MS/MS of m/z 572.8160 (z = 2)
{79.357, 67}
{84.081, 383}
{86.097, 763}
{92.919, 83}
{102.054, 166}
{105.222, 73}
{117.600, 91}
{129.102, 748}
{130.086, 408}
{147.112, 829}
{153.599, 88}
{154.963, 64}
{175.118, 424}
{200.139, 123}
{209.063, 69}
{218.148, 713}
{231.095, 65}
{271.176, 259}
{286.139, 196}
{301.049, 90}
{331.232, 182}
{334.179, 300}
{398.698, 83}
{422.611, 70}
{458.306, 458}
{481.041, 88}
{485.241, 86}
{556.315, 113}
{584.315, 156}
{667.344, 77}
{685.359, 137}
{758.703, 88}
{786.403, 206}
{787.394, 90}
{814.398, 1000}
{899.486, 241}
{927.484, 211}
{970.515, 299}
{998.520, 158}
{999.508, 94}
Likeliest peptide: REAQVTELAK, probability 99%
Modified residues: none
Monoisotopic mass: 1143.6248 Da
Precursor mass error: -6.4 ppm
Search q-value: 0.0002
Protein match: Lipoprotein-releasing system, transmembrane protein LolC (lolC, A0A0K2GDK8)
Position in protein: 123-132
Organism: Nitrospira moscoviensis
Fragment matches: 84.081 imm(K-NH3); 86.097 imm(L/I); 102.054 imm(E); 129.102 y1-H2O; 130.086 y1-NH3; 147.112 y1; 200.139 y2-H2O; 218.148 y2; 231.095 internal-TE; 331.232 y3; 334.179 b6-H2O²⁺; 398.698 b7-H2O²⁺; 485.241 b4; 556.315 a5; 584.315 b5; 667.344 b6-H2O; 685.359 b6; 786.403 a7; 814.398 b7; 899.486 a8; 927.484 b8; 970.515 y9-H2O; 998.520 b9

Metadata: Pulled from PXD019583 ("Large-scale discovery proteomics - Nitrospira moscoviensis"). The sample was sourced from Nitrospira moscoviensis. Sample details: run type: fraction series; strain: M-1; genome: NZ_CP011801.1; material: cells; medium: NOB mineral salts medium with nitrite; setting: membrane bioreactor, steady state; extract: soluble protein fraction, high pH reversed-phase fractionated; fraction: high pH fraction 2. Proteins were subjected to digestion with trypsin. The measurements were made on Q Exactive.